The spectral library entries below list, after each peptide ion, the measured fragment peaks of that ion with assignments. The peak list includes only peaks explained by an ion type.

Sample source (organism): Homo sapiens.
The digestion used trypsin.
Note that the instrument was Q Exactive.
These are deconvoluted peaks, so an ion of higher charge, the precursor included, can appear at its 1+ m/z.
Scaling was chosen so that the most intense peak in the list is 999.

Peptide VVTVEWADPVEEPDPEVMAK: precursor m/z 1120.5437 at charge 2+
* 171.148 -> 60 "a2"
* 199.143 -> 46 "b2"
* 218.148 -> 55 "y2"
* 282.180 -> 107 "b3-H2O"
* 330.165 -> 89 "int. TVE"
* 349.192 -> 46 "y3"
* 381.249 -> 71 "b4-H2O"
* 528.302 -> 87 "b5"
* 674.349 -> 348 "y6"
* 886.428 -> 438 "y8"
* 900.443 -> 70 "b8"
* 1340.640 -> 999 "y12"
* 1455.658 -> 225 "y13"
* 1526.684 -> 103 "y14"
* 1841.815 -> 88 "y16"
Probability correct: 99%

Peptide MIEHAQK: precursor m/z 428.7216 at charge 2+
* 147.112 -> 249 "y1"
* 209.104 -> 88 "int. HA"
* 217.137 -> 999 "a2"
* 245.131 -> 132 "b2"
* 258.143 -> 124 "y2-NH3"
* 267.108 -> 100 "int. EH"
* 306.658 -> 82 "y5^2+"
* 346.208 -> 252 "y3"
* 483.268 -> 142 "y4"
* 511.231 -> 81 "b4"
* 594.297 -> 124 "y5-H2O"
* 612.309 -> 916 "y5"
* 725.396 -> 324 "y6"
Probability correct: 99%

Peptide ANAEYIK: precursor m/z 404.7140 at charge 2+
* 147.112 -> 560 "y1"
* 158.091 -> 105 "a2"
* 169.060 -> 317 "b2-NH3"
* 173.092 -> 30 "int. AE-CO"
* 186.086 -> 535 "b2"
* 201.086 -> 125 "int. AE"
* 239.113 -> 17 "b3-H2O"
* 240.098 -> 79 "b3-NH3"
* 242.185 -> 40 "y2-H2O"
* 257.124 -> 40 "b3"
* 260.196 -> 347 "y2"
* 265.116 -> 35 "int. EY-CO"
* 293.112 -> 65 "int. EY"
* 315.129 -> 99 "int. NAE"
* 364.149 -> 380 "int. AEY"
* 369.139 -> 152 "b4-NH3"
* 423.257 -> 590 "y3"
* 477.231 -> 38 "int. AEYI"
* 478.194 -> 96 "int. NAEY"
* 532.201 -> 32 "b5-NH3"
* 534.292 -> 116 "y4-H2O"
* 552.302 -> 320 "y4"
* 605.331 -> 22 "y5-H2O"
* 623.337 -> 999 "y5"
* 720.353 -> 666 "y6-NH3"
* 737.379 -> 451 "y6"
Probability correct: 99%

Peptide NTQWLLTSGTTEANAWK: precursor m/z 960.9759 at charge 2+
* 159.090 -> 38 "imm. W"
* 188.102 -> 28 "a2"
* 198.086 -> 75 "b2-H2O"
* 216.096 -> 60 "b2"
* 326.146 -> 83 "b3-H2O"
* 333.191 -> 58 "y2"
* 344.155 -> 288 "b3"
* 518.274 -> 67 "y4"
* 530.230 -> 379 "b4"
* 589.309 -> 71 "y5"
* 626.297 -> 82 "b5-NH3"
* 643.319 -> 187 "b5"
* 718.353 -> 60 "y6"
* 739.369 -> 49 "b6-NH3"
* 819.392 -> 72 "y7"
* 920.443 -> 76 "y8"
* 977.466 -> 409 "y9"
* 1064.499 -> 492 "y10"
* 1165.537 -> 999 "y11"
* 1278.624 -> 839 "y12"
* 1391.712 -> 350 "y13"
* 1577.800 -> 290 "y14"
Probability correct: 99%